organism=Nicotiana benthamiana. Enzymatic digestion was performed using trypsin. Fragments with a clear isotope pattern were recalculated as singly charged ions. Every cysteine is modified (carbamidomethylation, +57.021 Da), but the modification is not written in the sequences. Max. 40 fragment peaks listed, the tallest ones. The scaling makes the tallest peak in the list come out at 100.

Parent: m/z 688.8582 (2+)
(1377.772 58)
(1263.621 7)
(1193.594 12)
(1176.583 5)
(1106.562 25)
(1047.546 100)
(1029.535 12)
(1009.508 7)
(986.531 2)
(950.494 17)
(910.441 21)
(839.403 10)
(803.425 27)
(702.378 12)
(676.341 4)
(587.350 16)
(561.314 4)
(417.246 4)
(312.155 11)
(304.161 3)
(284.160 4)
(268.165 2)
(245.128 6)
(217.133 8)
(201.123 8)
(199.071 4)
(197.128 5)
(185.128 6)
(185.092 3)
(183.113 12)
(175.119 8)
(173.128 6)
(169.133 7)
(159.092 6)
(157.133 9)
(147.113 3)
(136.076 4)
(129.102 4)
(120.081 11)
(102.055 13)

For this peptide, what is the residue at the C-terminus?
R (arginine).

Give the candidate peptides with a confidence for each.
LSEPFTDGLLER
Confidence: firm, 99%

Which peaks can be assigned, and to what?
175.12 = y1, 304.16 = y2, 417.25 = y3, 587.35 = y5, 702.38 = y6, 803.43 = y7, 950.49 = y8, 1047.55 = y9, 1176.58 = y10, 1263.62 = y11, 201.12 = b2, 1029.54 = y9-H2O, 183.11 = b2-H2O, 312.16 = b3-H2O, 173.13 = a2, 217.13 = PF-CO internal, 245.13 = PF internal, 102.06 = immonium E, 120.08 = immonium F

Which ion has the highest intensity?
m/z 1047.546 is labelled y9, which refers to the last 9 residues (PFTDGLLER), charge 1+.

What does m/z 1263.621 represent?
mz=1263.621; ion=y11; description=the last 11 residues (SEPFTDGLLER), charge 1+

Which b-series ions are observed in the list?
b2.